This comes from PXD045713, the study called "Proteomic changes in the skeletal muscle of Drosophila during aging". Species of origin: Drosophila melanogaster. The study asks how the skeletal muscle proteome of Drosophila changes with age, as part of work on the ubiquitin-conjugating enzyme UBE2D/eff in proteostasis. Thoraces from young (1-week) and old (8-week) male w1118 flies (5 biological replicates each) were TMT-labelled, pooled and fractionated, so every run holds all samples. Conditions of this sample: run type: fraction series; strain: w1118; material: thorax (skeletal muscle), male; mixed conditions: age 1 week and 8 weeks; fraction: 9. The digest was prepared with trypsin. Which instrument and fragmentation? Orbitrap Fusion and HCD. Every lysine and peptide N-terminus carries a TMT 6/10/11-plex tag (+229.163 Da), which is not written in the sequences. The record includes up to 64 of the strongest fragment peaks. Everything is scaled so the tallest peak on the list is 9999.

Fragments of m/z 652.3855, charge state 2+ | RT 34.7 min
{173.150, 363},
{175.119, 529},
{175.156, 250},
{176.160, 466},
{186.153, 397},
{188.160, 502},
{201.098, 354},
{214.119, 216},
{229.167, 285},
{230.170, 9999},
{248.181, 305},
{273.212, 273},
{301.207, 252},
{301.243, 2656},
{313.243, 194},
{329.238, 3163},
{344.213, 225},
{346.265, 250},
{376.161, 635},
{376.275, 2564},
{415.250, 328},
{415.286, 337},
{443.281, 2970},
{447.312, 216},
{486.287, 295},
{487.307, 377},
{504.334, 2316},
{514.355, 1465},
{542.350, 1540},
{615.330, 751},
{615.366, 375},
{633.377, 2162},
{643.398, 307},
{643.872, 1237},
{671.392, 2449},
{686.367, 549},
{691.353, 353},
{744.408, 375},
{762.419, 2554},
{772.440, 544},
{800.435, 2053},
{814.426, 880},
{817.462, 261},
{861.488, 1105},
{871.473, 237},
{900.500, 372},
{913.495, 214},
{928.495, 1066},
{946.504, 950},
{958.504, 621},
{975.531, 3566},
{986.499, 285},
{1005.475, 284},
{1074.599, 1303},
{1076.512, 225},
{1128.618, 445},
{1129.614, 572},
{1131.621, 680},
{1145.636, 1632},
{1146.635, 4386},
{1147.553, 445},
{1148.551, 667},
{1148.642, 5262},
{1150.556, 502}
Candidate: VNVEEQK [near certain, 99%]
Mass error: +1.2 ppm; Matched intensity: 63%; Cleavages seen: 6 of 6; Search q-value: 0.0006; From protein: RE68566p (Dmel\CG13893, Q8SYC4); Protein positions: 300-306; Stretches of unproven order: none
Identified fragments: int. NV = 214.119 | intact tag = 230.170 | a1 = 301.243 | b1 = 329.238 | y1 = 376.275 | a2 = 415.286 | b2 = 443.281 | y2-NH3 = 487.307 | y2 = 504.334 | a3 = 514.355 | b3 = 542.350 | y3-H2O = 615.366 | y3 = 633.377 | a4 = 643.398 | precursor-NH3++ = 643.872 | b4 = 671.392 | y4-H2O = 744.408 | y4 = 762.419 | a5 = 772.440 | b5 = 800.435 | y5 = 861.488 | a6 = 900.500 | b6 = 928.495 | y6-NH3 = 958.504 | y6 = 975.531